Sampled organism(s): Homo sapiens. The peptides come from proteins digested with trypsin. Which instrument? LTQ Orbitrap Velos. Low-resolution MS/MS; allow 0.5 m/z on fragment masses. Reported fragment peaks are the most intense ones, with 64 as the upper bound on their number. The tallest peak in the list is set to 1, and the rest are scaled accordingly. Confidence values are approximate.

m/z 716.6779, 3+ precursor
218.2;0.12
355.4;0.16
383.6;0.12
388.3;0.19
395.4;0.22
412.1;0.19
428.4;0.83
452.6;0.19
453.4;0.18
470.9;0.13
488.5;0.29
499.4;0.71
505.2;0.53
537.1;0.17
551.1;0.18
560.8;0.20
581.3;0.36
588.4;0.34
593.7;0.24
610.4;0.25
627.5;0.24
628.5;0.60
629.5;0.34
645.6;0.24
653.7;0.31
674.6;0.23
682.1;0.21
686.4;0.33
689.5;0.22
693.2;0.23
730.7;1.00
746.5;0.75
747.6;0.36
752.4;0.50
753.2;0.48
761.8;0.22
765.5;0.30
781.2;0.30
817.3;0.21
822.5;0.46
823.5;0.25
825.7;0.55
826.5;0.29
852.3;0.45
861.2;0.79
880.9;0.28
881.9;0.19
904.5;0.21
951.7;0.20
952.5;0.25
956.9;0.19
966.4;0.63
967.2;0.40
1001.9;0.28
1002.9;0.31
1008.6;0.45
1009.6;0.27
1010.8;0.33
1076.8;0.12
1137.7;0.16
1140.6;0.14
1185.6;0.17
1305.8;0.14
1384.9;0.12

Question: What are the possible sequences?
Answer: [Carbamidomethyl]-ASGDKETPPAEGEGHEAPIAK (good)

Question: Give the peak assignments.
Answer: {"218.2": "y2", "383.6": "y7^2", "388.3": "b4", "412.1": "y8^2", "428.4": "y4", "470.9": "b9^2", "499.4": "y5", "505.2": "y10^2", "610.4": "y6-H2O", "628.5": "y6", "653.7": "y13^2", "746.5": "b7", "747.6": "b7 iso1", "752.4": "y15^2", "765.5": "y7", "817.3": "y16^2", "822.5": "y8", "823.5": "y8 iso1", "825.7": "b16^2", "861.2": "b17^2", "880.9": "y17^2", "951.7": "y9", "966.4": "b19^2", "1001.9": "b20^2 or y20-H2O^2", "1008.6": "y10", "1009.6": "y10 iso1", "1010.8": "y20^2", "1137.7": "y11", "1140.6": "b11", "1305.8": "y13"}